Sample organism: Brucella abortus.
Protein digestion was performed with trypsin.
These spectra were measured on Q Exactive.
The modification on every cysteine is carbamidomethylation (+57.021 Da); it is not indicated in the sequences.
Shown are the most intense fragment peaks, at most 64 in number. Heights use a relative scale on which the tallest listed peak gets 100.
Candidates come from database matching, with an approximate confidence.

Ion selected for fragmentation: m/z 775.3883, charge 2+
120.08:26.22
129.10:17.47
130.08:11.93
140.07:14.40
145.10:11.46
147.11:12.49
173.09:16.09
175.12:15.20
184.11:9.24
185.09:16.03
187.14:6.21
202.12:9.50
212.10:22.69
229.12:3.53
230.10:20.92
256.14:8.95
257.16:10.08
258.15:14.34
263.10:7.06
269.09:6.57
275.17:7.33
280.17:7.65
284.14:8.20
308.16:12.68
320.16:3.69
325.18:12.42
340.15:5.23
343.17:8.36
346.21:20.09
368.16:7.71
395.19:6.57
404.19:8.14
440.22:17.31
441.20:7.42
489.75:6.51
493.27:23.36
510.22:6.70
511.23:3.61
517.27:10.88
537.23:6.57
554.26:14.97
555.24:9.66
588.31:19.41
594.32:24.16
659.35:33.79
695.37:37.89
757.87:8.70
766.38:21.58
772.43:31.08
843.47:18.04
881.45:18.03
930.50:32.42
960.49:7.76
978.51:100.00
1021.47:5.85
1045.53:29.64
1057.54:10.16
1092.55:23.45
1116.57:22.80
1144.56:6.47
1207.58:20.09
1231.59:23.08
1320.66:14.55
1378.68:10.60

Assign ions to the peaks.
ion	m/z
y8	978.51
y6	695.37
immonium F	120.08
y5	594.32
y9	1092.55
y4	493.27
b2-H2O	212.10
parent-H2O 2+	766.38
y3	346.21
y10	1207.58
y7	881.45
b4-H2O	440.22
b5-H2O	554.26
y11	1320.66
y2-NH3	258.15
y1	147.11
y2-H2O	257.16
b5-NH3	555.24
a2	202.12
internal-PW-CO	256.14
internal-PW	284.14
y8-H2O	960.49
b4-NH3	441.20
y2	275.17
y8 2+	489.75
internal-TFA	320.16
internal-LD	229.12

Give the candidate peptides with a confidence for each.
1) QTLDNPWTTFAQK: confident

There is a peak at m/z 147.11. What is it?
Ion y1 is the peak at m/z 147.11: the last residue (K), charge 1+.

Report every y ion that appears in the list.
y1, y2, y3, y4, y5, y6, y7, y8, y9, y10 and y11.